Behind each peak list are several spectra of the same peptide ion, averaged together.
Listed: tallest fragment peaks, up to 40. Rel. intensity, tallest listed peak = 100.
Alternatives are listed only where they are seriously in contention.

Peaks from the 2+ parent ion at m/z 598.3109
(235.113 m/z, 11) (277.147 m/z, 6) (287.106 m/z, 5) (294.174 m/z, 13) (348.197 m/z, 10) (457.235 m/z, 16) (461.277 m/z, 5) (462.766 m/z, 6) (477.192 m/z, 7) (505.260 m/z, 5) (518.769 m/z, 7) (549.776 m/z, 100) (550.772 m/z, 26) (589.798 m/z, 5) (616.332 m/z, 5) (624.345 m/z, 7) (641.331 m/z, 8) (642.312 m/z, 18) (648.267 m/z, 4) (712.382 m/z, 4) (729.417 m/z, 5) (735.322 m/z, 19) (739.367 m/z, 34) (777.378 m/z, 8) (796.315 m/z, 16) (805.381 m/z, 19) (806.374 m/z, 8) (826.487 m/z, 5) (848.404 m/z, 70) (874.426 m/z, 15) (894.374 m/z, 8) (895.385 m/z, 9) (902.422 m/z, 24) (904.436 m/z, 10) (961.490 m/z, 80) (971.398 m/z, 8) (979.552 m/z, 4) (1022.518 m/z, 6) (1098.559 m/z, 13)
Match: PHLLYDYFK - near certain, 99%
Organism: Zea mays
Order taken from the database: F8-K9
Peaks accounted for:
294.174	y2
457.235	y3
735.322	y5
848.404	y6
961.490	y7
1098.559	y8
549.776	y8 2+
235.113	b2
348.197	b3
461.277	b4
624.345	b5
739.367	b6
902.422	b7
277.147	y2-NH3
874.426	a7
589.798	precursor-NH3 2+
505.260	internal LLYD

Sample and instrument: Origin (species): Zea mays. These are CID spectra.